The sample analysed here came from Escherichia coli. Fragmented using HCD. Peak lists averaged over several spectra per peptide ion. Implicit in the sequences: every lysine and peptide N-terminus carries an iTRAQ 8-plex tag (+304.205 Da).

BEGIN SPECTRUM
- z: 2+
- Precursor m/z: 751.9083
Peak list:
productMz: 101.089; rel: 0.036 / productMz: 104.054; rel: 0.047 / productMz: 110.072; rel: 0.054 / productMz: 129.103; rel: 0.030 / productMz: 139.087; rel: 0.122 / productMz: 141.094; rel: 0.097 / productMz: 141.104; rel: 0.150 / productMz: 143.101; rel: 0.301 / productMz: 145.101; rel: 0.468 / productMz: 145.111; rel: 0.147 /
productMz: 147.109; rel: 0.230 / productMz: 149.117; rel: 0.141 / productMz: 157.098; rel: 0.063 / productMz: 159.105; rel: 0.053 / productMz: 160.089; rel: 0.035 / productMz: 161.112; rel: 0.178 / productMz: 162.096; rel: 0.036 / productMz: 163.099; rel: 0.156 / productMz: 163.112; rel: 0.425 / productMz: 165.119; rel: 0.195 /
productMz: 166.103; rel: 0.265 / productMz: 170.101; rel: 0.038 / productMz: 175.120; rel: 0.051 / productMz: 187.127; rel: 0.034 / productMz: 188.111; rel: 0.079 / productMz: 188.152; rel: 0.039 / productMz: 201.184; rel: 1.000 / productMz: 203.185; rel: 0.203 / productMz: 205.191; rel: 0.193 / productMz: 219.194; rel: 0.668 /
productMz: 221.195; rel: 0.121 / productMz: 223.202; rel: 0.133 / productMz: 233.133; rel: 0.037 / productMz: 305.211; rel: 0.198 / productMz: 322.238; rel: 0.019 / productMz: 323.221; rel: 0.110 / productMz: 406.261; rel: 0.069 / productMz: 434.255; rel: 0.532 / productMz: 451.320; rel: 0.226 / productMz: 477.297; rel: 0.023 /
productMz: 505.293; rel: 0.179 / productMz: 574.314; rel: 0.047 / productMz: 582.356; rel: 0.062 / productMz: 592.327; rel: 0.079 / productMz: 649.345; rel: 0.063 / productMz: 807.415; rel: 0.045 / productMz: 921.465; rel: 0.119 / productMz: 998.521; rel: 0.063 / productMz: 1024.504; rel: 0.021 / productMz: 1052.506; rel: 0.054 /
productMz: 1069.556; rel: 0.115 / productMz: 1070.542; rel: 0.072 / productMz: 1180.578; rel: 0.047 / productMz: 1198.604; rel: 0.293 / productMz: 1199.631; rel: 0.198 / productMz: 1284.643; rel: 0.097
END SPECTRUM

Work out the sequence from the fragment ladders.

Precursor m/z 751.9083 at 2+ works out to 1501.802 Da neutral mass.

y series | from C-terminus | start H2O + H+ (19.018):
y1 451.320: +432.302 = K(+304.21)
y2 582.356: +131.036 = M
y 998.521: +416.165 = a gap that this step does not resolve
y 1069.556: +71.035 = A
From the last y ion to the intact peptide (MH+): 433.25 = E with the terminal +304.21

Series: b; read from: N-terminus; start: a proton (1.007):
b1 434.255: +433.248 = E with the terminal +304.21
b2 505.293: +71.038 = A
b3 592.327: +87.034 = S
b4 649.345: +57.018 = G
b6 807.415: +158.070 = possibly A + S, or G + T
b7 921.465: +114.050 = N
b8 1052.506: +131.041 = M
Whole peptide (MH+, less water) minus the last b ion: 432.29 = K(+304.21)

Putting the steps together: EASG[158.070]NMK. This is not a full sequence.

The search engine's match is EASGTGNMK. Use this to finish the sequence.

158.070 Da is TG, whose residues add up to 158.069.
Its calculated mass is 1501.802 Da, and the precursor gives 1501.802.

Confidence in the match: confident
Peaks accounted for: 451.320 y1+; 582.356 y2+; 998.521 y7+; 1069.556 y8+; 434.255 b1+; 505.293 b2+; 592.327 b3+; 649.345 b4+; 807.415 b6+; 921.465 b7+; 1052.506 b8+; 574.314 b3-H2O+; 406.261 a1+; 477.297 a2+; 1024.504 a8+; 104.054 imm M; 305.211 whole tag; 1070.542 y8+ iso1